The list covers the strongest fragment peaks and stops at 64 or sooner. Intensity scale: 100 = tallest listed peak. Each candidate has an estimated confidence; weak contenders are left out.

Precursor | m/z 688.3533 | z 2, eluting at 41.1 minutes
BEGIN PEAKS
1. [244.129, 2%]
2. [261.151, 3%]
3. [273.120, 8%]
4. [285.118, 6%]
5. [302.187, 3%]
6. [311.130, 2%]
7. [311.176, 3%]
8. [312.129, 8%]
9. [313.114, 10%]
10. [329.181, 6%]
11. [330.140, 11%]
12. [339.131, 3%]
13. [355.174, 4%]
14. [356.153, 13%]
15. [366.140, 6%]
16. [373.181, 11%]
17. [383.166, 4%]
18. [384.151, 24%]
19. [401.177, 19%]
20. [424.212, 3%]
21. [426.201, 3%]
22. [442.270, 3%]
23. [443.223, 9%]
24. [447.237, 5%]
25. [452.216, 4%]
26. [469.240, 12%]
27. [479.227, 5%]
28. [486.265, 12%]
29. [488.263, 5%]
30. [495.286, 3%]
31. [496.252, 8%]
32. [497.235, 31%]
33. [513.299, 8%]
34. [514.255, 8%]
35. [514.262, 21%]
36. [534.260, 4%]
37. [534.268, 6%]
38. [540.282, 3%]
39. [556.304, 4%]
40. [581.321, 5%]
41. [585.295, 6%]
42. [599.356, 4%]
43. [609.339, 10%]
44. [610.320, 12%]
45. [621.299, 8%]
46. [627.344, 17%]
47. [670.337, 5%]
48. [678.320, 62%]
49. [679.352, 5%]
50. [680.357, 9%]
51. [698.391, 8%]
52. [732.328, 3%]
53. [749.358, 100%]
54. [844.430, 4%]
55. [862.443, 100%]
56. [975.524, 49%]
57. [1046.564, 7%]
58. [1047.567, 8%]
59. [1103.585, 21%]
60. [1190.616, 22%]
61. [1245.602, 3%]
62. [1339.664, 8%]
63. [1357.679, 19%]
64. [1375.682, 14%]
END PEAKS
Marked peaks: 447.237 [y3], 534.268 [y4], 621.299 [y5], 678.320 [y6], 749.358 [y7], 862.443 [y8], 975.524 [y9], 488.263 [y9++], 1046.564 [y10], 1103.585 [y11], 1190.616 [y12], 273.120 [b3], 330.140 [b4], 401.177 [b5], 514.262 [b6], 627.344 [b7], 698.391 [b8], 244.129 [y2-NH3], 732.328 [y7-NH3], 844.430 [y8-H2O], 312.129 [b4-H2O], 313.114 [b4-NH3], 383.166 [b5-H2O], 384.151 [b5-NH3], 496.252 [b6-H2O], 497.235 [b6-NH3], 609.339 [b7-H2O], 610.320 [b7-NH3], 373.181 [a5], 486.265 [a6], 679.352 [precursor-H2O++], 329.181 [internal SGAI], 1047.567 [y10 isotope]
Match: ANSGAIIAGSSWNK
Posterior probability: 0.98
PTMs: none
Molecular formula: C59H94N18O20
Mass error: +2.1 ppm
Explained intensity: 77%
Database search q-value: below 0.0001
Order not shown by the fragments: A1-N2, W12-K14

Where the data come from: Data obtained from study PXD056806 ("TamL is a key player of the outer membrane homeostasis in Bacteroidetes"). organism=Flavobacterium johnsoniae. Conditions of this sample: medium: CYE medium. Digestion of the proteins employed trypsin. The experiment used timsTOF Pro as its mass spectrometer.